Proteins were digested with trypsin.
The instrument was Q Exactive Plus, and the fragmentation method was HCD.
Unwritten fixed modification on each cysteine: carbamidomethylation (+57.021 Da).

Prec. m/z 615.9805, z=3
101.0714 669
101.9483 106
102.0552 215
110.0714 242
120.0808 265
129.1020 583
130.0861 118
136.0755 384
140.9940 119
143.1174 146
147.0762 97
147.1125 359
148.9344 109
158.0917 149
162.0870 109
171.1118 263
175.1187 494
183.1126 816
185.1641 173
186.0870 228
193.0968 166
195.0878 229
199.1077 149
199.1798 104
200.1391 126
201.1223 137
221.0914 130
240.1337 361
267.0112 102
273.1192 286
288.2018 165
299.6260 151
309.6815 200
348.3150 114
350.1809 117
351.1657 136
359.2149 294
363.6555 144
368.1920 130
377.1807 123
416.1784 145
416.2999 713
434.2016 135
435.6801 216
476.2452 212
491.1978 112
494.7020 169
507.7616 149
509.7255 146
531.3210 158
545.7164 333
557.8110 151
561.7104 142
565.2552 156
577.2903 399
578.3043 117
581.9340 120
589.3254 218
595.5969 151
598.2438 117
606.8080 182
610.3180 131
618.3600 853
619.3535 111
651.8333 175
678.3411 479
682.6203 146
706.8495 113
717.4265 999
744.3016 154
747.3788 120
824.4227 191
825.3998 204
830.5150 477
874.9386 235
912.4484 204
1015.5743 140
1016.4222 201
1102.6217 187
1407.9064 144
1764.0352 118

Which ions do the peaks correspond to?
147.11	y1+ +K
416.30	y3+ +IR
531.32	y4+ +D
618.36	y5+ +S
309.68	y5++
717.43	y6+ +V
359.21	y6++
830.52	y7+ +I
1015.57	y9+ +GQ
1102.62	y10+ +S
824.42	y15++
874.94	y16++ +T
199.11	b2+ +PT
744.30	b7+
1016.42	b10+ +SGQ
129.10	y1-H2O+
130.09	y1-NH3+
200.14	y3-NH3++
598.24	b6-H2O+
171.11	a2+
610.32	parent-NH3+++
273.12	internal-QSG
101.07	imm. Q

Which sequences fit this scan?
PTDNSTQSGQIVSDIRK (confidence 99%)

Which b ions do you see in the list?
b2, b7 and b10.

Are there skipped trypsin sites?
Cleavage was missed after R16, for a total of 1.

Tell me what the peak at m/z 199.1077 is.
The peak at m/z 199.1077 is the ion b2+, which here means the first 2 residues (PT), charge 1+.

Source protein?
Tr-type G domain-containing protein (AXG93_1040s1360, A0A176VGF7), residues 809 to 825.